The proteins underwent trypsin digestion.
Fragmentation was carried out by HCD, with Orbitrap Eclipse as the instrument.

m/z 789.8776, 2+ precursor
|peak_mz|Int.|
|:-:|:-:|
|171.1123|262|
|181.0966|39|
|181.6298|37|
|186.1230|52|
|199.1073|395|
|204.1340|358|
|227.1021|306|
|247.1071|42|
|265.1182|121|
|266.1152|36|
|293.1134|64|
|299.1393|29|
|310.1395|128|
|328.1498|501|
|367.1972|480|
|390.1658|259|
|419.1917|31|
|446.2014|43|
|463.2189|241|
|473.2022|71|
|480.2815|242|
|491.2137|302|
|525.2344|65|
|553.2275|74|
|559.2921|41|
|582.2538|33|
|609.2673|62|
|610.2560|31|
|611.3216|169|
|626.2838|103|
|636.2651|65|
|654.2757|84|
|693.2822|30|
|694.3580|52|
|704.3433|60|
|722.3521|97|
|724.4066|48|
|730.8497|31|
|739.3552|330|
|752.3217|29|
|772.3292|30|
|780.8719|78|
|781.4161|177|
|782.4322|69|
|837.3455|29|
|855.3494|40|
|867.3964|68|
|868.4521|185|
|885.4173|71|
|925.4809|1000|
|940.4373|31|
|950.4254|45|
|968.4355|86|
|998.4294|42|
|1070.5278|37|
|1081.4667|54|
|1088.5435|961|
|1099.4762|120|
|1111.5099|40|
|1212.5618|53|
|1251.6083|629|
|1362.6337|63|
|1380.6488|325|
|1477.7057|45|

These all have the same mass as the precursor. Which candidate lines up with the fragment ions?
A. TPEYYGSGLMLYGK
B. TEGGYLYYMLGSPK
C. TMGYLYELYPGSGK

A

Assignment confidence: 0.99
Peak annotations: 171.1123 a2; 181.0966 b2-H2O; 186.1230 y2-H2O; 199.1073 b2; 204.1340 y2; 227.1021 PE internal; 265.1182 EY-CO internal; 293.1134 EY internal; 310.1395 b3-H2O; 328.1498 b3; 367.1972 y3; 390.1658 PEY internal; 463.2189 a4; 473.2022 b4-H2O; 480.2815 y4; 491.2137 b4; 553.2275 PEYY internal; 611.3216 y5; 626.2838 a5; 636.2651 b5-H2O; 654.2757 b5; 693.2822 b6-H2O; 724.4066 y6; 739.3552 y13^2; 780.8719 precursor-H2O^2; 837.3455 b8-H2O; 855.3494 b8; 868.4521 y8; 925.4809 y9; 940.4373 a9; 950.4254 b9-H2O; 968.4355 b9; 1070.5278 y10-H2O; 1081.4667 b10-H2O; 1088.5435 y10; 1099.4762 b10; 1212.5618 b11; 1251.6083 y11; 1362.6337 y12-H2O; 1380.6488 y12; 1477.7057 y13